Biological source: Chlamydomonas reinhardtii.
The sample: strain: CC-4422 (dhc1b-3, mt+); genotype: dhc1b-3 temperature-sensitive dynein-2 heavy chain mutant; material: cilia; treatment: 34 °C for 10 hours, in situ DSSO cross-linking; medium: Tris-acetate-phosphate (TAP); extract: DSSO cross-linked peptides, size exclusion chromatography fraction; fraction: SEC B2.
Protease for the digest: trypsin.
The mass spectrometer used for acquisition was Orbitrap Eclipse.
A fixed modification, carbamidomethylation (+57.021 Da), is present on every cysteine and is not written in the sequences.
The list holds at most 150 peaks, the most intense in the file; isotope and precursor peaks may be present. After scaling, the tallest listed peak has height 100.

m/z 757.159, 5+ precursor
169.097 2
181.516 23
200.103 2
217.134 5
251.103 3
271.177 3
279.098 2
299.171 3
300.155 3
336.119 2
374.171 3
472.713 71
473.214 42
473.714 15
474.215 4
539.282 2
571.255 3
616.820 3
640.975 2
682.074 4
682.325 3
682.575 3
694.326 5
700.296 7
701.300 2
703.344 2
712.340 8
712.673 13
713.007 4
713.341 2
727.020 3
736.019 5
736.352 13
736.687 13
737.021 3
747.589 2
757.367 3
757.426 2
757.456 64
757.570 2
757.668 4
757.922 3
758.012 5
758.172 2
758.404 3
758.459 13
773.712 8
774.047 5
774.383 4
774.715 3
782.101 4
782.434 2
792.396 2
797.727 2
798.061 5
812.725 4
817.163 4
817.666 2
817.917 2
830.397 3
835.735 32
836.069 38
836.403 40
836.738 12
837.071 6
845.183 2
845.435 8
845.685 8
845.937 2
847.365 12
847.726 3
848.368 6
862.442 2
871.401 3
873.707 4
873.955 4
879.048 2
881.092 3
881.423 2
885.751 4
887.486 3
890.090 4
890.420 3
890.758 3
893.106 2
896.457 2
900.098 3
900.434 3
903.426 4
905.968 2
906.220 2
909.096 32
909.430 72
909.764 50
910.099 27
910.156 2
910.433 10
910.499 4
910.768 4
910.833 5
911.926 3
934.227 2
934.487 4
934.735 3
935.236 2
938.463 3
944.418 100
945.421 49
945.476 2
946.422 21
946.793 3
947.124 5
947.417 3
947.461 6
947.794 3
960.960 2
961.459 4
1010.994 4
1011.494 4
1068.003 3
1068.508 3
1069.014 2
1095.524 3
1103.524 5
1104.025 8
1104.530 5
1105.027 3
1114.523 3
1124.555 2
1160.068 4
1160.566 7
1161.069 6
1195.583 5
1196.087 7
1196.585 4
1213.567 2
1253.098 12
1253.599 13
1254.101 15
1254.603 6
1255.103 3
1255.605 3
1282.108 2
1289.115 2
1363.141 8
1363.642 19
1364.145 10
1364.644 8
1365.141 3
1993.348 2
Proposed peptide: APELQHLSDEKGYSEHVVDALADYGIPFECTYK
Confidence: strong
Alternative assignments: nothing close
Modified residues: only the fixed ones
Calculated mass: 3780.7618 Da
Matched intensity: 70%
Bond coverage: 14 of 32
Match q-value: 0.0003
Residues the ladder does not order: A1-P2, E3-Q5, H6-V17, V18-D19, C30-K33
Assignments: 571.255 y(4), 700.296 y(5) +E, 847.365 y(6) +F, 944.418 y(7) +P, 472.713 y(7)²⁺, 1114.523 y(9) +GI, 169.097 b(2) +AP, 539.282 b(5) +ELQ, 960.960 b(17)²⁺, 640.975 b(17)³⁺, 1068.003 b(19)²⁺ +VD, 712.340 b(19)³⁺, 1103.524 b(20)²⁺ +A, 736.019 b(20)³⁺, 1160.068 b(21)²⁺ +L, 773.712 b(21)³⁺, 1195.583 b(22)²⁺ +A, 1253.098 b(23)²⁺ +D, 835.735 b(23)³⁺, 890.090 b(24)³⁺ +Y, 1363.141 b(25)²⁺ +G, 909.096 b(25)³⁺, 946.793 b(26)³⁺ +I, 251.103 int(YS), 279.098 int(DY), 300.155 int(DAL), 336.119 int(DYG), 374.171 int(PFE), 473.214 y(7)²⁺ 13C, 473.714 y(7)²⁺ 13C2, 474.215 y(7)²⁺ 13C3, 701.300 y(5) 13C, 712.673 b(19)³⁺ 13C, 713.007 b(19)³⁺ 13C2, 713.341 b(19)³⁺ 13C3, 774.047 b(21)³⁺ 13C, 774.383 b(21)³⁺ 13C2, 774.715 b(21)³⁺ 13C3, 836.069 b(23)³⁺ 13C, 836.403 b(23)³⁺ 13C2, 836.738 b(23)³⁺ 13C3, 848.368 y(6) 13C, 890.420 b(24)³⁺ 13C, 890.758 b(24)³⁺ 13C2, 909.430 b(25)³⁺ 13C, 909.764 b(25)³⁺ 13C2, 910.099 b(25)³⁺ 13C3, 945.421 y(7) 13C, 946.422 y(7) 13C2, 947.124 b(26)³⁺ 13C, 947.461 b(26)³⁺ 13C2, 947.794 b(26)³⁺ 13C3, 961.459 b(17)²⁺ 13C, 1068.508 b(19)²⁺ 13C, 1069.014 b(19)²⁺ 13C2, 1104.025 b(20)²⁺ 13C, 1104.530 b(20)²⁺ 13C2, 1105.027 b(20)²⁺ 13C3, 1160.566 b(21)²⁺ 13C, 1161.069 b(21)²⁺ 13C2, 1196.087 b(22)²⁺ 13C, 1196.585 b(22)²⁺ 13C2, 1253.599 b(23)²⁺ 13C, 1254.101 b(23)²⁺ 13C2, 1254.603 b(23)²⁺ 13C3, 1363.642 b(25)²⁺ 13C, 1364.145 b(25)²⁺ 13C2, 1364.644 b(25)²⁺ 13C3